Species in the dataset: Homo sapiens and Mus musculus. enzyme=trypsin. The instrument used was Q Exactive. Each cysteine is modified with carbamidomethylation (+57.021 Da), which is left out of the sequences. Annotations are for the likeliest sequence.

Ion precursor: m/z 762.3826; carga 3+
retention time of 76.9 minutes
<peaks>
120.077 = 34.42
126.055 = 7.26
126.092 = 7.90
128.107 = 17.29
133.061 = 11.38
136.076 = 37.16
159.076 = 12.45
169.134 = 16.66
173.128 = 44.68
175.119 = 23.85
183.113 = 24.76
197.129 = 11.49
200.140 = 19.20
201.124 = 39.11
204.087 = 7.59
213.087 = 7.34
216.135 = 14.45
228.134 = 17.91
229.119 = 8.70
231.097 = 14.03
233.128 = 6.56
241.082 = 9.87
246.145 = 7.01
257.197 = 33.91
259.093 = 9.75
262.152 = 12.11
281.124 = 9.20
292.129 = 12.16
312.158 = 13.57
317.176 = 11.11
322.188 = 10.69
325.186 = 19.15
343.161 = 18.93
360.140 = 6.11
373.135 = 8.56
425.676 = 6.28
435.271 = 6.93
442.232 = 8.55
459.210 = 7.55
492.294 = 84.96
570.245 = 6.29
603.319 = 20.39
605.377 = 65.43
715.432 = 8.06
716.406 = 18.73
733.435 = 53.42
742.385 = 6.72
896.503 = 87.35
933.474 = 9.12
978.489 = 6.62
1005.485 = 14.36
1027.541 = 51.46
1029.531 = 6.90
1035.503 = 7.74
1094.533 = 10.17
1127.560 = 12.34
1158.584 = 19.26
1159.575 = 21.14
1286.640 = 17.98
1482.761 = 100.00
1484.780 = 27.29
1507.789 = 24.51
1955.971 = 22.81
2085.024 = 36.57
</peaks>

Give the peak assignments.
175.119 (y1); 322.188 (y2); 435.271 (y3); 492.294 (y4); 605.377 (y5); 733.435 (y6); 896.503 (y7); 1027.541 (y8); 1158.584 (y9); 1286.640 (y10); 1482.761 (y12); 1955.971 (y16); 978.489 (y16^2); 2085.024 (y17); 201.124 (b2); 459.210 (b4); 1127.560 (b10); 716.406 (y6-NH3); 183.113 (b2-H2O); 312.158 (b3-H2O); 570.245 (b5-H2O); 173.128 (a2); 169.134 (int PV-CO); 197.129 (int PV); 200.140 (int VQ-CO); 213.087 (int TE-H2O); 216.135 (int SK); 228.134 (int VQ); 231.097 (int TE); 241.082 (int EQ[Deamidated]-H2O); 259.093 (int EQ[Deamidated]); 292.129 (int YQ); 325.186 (int PVQ); 360.140 (int TEQ[Deamidated]); 442.232 (int ESKP); 136.076 (immonium Y)

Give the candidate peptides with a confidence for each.
VTEQ[Deamidated]ESKPVQMMYQIGLFR 0.99